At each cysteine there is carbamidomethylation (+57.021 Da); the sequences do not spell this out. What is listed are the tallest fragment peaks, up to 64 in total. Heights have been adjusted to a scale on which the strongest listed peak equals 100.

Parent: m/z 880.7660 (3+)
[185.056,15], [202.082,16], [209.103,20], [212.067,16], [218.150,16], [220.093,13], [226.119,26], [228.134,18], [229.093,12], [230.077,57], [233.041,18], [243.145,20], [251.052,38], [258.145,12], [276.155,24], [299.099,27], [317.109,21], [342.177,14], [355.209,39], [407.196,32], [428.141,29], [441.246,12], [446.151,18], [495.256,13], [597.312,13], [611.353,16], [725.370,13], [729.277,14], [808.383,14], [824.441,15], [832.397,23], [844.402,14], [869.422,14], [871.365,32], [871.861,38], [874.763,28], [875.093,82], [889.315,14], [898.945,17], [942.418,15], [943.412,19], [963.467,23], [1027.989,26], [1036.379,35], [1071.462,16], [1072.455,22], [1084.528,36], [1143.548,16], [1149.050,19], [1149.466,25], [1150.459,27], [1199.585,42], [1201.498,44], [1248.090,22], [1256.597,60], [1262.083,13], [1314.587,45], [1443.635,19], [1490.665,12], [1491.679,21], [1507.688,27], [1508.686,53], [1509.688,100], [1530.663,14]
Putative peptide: KNTELEEWLRQEMEVQNQHAK
Confidence in the match: 99%
Elemental formula: C112H178N34O38S
Precursor mass error: -0.0 ppm
Intensity explained: 32%
Cleavages seen: 12 of 20
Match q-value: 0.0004
Source protein: Nibrin (NBN, O60934)
Residues: 715-735
Species: Homo sapiens
Observed mass: 2639.276 Da
Order not shown by the fragments: E4-L5, W8-E12, M13-E14, N17-Q18, A20-K21
Ions assigned:
[185.056,15] [unassigned], [202.082,16] [unassigned], [209.103,20] [unassigned], [212.067,16] [unassigned], [218.150,16] [y2], [220.093,13] [unassigned], [226.119,26] [b2-NH3], [228.134,18] [unassigned], [229.093,12] [unassigned], [230.077,57] [unassigned], [233.041,18] [unassigned], [243.145,20] [b2], [251.052,38] [unassigned], [258.145,12] [unassigned], [276.155,24] [unassigned], [299.099,27] [unassigned], [317.109,21] [unassigned], [342.177,14] [internal-VQN], [355.209,39] [y3], [407.196,32] [unassigned], [428.141,29] [unassigned], [441.246,12] [unassigned], [446.151,18] [unassigned], [495.256,13] [unassigned], [597.312,13] [y5], [611.353,16] [unassigned], [725.370,13] [y6], [729.277,14] [unassigned], [808.383,14] [unassigned], [824.441,15] [y7], [832.397,23] [unassigned], [844.402,14] [b7], [869.422,14] [unassigned], [871.365,32] [unassigned], [871.861,38] [unassigned], [874.763,28] [precursor-H2O^3], [875.093,82] [precursor-NH3^3], [889.315,14] [unassigned], [898.945,17] [y14^2], [942.418,15] [unassigned], [943.412,19] [unassigned], [963.467,23] [y15^2], [1027.989,26] [y16^2], [1036.379,35] [unassigned], [1071.462,16] [unassigned], [1072.455,22] [unassigned], [1084.528,36] [y9], [1143.548,16] [unassigned], [1149.050,19] [y18^2], [1149.466,25] [unassigned], [1150.459,27] [unassigned], [1199.585,42] [y19^2], [1201.498,44] [unassigned], [1248.090,22] [y20-NH3^2], [1256.597,60] [y20^2], [1262.083,13] [unassigned], [1314.587,45] [unassigned], [1443.635,19] [unassigned], [1490.665,12] [unassigned], [1491.679,21] [unassigned], [1507.688,27] [unassigned], [1508.686,53] [unassigned], [1509.688,100] [unassigned], [1530.663,14] [unassigned]

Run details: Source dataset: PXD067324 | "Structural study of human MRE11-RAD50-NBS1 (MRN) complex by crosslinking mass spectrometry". The sample originates from Homo sapiens. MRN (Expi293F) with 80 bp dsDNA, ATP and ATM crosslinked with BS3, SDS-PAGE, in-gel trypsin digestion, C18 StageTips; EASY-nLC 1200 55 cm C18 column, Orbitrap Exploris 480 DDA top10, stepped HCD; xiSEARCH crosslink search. For digestion, trypsin was used. Measured on Orbitrap Exploris 480. Charge deconvolution was applied to those fragments whose charge was readable.